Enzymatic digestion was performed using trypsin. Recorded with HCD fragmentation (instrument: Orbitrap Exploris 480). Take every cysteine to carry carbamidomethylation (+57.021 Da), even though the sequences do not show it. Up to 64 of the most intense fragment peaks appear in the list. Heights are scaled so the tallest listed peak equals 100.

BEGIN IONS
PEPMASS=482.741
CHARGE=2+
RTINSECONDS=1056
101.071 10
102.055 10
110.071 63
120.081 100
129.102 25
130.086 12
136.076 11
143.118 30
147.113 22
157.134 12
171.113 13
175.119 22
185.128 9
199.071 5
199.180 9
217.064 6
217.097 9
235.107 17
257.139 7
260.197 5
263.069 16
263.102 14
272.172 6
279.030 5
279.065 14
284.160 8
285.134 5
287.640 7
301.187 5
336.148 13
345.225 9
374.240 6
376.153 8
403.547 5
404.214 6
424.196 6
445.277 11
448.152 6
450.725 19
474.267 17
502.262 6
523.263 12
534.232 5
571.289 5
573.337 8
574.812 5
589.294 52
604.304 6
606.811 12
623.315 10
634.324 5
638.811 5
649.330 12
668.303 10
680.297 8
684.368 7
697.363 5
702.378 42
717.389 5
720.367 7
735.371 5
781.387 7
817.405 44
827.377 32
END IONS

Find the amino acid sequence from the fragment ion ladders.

With m/z 482.741 and charge 2+, the precursor has a neutral mass of 963.467 Da.

y series, C-terminal residue first, counted from water plus a proton (19.018):
y1 147.113: +128.095 = K
y2 260.197: +113.084 = L/I
y3 374.240: +114.043 = N
y4 445.277: +71.037 = A
y5 573.337: +128.060 = Q
y6 702.378: +129.041 = E
y7 817.405: +115.027 = D
Intact peptide (MH+) less the final y ion: 147.07 = F

Match = FDEQANIK, mass (calc.) = 963.466 Da. Telling L from I takes more than these masses.

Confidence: 0.99
Peaks accounted for:
101.07 → Imm-Q
102.06 → Imm-E
120.08 → Imm-F
129.10 → y1-H2O
130.09 → y1-NH3
147.11 → y1
235.11 → a2
260.20 → y2
263.10 → b2
374.24 → y3
445.28 → y4
573.34 → y5
684.37 → y6-H2O
702.38 → y6
817.41 → y7
Looks chimeric with: M[Oxidation]DIDEAVR (2+, m/z 482.72): y1 175.12, b2 263.07, y3 345.23, b3 376.15, y4 474.27, y5 589.29